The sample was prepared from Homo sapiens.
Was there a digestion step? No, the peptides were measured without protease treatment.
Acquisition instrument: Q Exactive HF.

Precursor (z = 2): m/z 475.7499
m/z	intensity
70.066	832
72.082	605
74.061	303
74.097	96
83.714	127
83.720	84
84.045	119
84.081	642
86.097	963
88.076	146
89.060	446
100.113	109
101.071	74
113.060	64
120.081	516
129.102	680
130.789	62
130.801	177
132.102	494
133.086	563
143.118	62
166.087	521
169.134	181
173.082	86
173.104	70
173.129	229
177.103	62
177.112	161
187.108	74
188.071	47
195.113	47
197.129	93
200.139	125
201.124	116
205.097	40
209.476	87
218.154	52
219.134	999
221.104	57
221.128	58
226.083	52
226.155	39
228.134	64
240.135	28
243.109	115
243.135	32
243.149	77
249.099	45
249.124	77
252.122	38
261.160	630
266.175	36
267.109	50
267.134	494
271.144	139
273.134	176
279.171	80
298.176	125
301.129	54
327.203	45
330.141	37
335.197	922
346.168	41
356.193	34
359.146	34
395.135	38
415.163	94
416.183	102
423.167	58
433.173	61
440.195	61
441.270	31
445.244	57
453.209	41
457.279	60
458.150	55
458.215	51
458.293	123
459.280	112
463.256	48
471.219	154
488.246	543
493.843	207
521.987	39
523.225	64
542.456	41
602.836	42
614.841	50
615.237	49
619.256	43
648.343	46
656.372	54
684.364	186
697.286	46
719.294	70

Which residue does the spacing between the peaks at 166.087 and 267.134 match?
Observed 101.047, residue mass 101.048, matched to threonine (T).

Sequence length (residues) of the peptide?
Length: 9 residues.

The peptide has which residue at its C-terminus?
F, that is, phenylalanine.

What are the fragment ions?
166.087: y1 +F; 267.134: y2 +T; 463.256: y4 +PV; 648.343: y6 +GQ; 488.246: b5; 684.364: b7 +PV; 249.124: y2-H2O; 445.244: y4-H2O; 471.219: b5-NH3; 656.372: a7; 298.176: int PVT; 70.066: imm. P; 72.082: imm. V; 74.061: imm. T; 84.045: imm. Q-NH3; 84.081: imm. K-NH3; 101.071: imm. Q; 120.081: imm. F

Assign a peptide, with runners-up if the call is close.
KSSGQPVTF
How sure: 98%

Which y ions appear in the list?
y1, y2, y4 and y6.

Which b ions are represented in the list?
b5 and b7.

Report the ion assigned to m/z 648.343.
m/z 648.343 is due to y6, that is, the last 6 residues (GQPVTF), charge 1+.